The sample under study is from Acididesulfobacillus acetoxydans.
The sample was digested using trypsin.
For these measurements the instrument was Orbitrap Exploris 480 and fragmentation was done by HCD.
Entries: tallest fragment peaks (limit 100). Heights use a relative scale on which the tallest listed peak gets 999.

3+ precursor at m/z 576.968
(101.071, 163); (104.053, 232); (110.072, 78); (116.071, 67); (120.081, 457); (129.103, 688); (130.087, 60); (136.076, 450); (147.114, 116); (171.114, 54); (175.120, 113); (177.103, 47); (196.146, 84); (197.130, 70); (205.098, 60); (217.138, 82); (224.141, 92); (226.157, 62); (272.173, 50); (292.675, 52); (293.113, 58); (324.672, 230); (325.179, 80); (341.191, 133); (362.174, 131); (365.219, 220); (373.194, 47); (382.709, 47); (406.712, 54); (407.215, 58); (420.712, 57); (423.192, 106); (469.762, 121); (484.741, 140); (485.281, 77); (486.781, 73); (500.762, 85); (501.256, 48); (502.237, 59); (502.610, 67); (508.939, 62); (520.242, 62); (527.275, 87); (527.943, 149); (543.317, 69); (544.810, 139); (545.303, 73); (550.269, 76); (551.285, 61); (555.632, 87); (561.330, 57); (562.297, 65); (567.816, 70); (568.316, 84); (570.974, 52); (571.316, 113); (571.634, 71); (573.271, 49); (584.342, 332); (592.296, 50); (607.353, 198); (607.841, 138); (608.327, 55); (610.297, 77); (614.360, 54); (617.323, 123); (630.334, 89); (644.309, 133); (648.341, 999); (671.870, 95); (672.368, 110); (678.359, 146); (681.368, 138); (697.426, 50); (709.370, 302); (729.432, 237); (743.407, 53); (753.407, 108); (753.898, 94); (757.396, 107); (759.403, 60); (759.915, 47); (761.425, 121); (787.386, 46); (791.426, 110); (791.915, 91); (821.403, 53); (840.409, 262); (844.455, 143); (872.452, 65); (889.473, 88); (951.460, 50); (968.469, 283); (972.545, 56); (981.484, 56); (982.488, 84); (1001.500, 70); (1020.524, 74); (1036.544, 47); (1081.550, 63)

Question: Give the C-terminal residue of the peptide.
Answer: Lysine, i.e. K.

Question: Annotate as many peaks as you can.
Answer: y5 (648.341), y1-H2O (129.103), immonium F (120.081), immonium Y (136.076), y5-CH4SO (584.342), b6 (709.370), b8 (968.469), b7 (840.409), immonium M (104.053), y5++ (324.672), immonium Q (101.071), y13+++ (527.943), b8++ (484.741), y11++ (681.368), y10++ (617.323), y6 (761.425), y1 (147.114), y11-H2O++ (672.368), y3 (423.192), y12-H2O++ (753.898), y5-H2O (630.334), y7 (889.473), precursor-CH4SO+++ (555.632), b5 (610.297), y8 (1020.524), y7-NH3 (872.452), b9 (1081.550), y12+++ (508.939), int. PK (226.157), y4 (551.285), y1-NH3 (130.087), b2 (205.098), int. PKM[+15.9949]E (502.237), b7++ (420.712), y6-H2O (743.407), y5-CH4SO++ (292.675), y6-CH4SO (697.426), b5-H2O (592.296), a2 (177.103), int. MQI (373.194)

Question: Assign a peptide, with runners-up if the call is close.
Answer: FGYKNVMQIPKM[+15.9949]EK - 0.99